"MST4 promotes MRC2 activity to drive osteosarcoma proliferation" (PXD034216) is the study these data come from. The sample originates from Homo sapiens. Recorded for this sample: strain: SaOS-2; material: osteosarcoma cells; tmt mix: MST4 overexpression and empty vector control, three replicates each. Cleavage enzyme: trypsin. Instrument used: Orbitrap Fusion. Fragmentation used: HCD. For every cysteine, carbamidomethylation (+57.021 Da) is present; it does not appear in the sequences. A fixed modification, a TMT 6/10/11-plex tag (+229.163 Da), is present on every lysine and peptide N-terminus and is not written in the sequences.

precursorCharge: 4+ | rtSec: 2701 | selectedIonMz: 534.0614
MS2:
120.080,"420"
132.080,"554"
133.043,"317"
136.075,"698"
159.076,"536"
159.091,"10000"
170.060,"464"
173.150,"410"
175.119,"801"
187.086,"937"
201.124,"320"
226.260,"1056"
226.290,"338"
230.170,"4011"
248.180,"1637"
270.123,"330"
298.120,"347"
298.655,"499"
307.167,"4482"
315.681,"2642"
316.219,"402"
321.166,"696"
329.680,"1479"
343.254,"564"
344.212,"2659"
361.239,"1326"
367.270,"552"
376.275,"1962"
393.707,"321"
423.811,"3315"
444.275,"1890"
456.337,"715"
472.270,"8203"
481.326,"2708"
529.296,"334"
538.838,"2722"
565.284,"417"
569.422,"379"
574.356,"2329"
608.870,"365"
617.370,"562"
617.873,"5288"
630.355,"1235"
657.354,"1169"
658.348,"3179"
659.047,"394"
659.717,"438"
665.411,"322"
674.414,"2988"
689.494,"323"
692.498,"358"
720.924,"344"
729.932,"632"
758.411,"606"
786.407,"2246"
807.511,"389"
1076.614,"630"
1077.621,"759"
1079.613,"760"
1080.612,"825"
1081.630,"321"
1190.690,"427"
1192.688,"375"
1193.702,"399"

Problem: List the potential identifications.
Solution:
#1 NQWQLSADDLKK [0.99]

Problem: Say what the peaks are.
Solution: y1 at 376.275, y2^2 at 367.270, y3^2 at 423.811, y4^2 at 481.326, y5^2 at 538.838, y6^2 at 574.356, y7^2 at 617.873, y8^2 at 674.414, b1 at 344.212, b2 at 472.270, b3 at 658.348, b4 at 786.407, y7-H2O^2 at 608.870, y8-H2O^2 at 665.411, y9-NH3^2 at 729.932, a1 at 316.219, a2 at 444.275, a3 at 630.355, a4 at 758.411, SA internal at 159.076, LS internal at 201.124, Imm-W at 159.091, whole tag at 230.170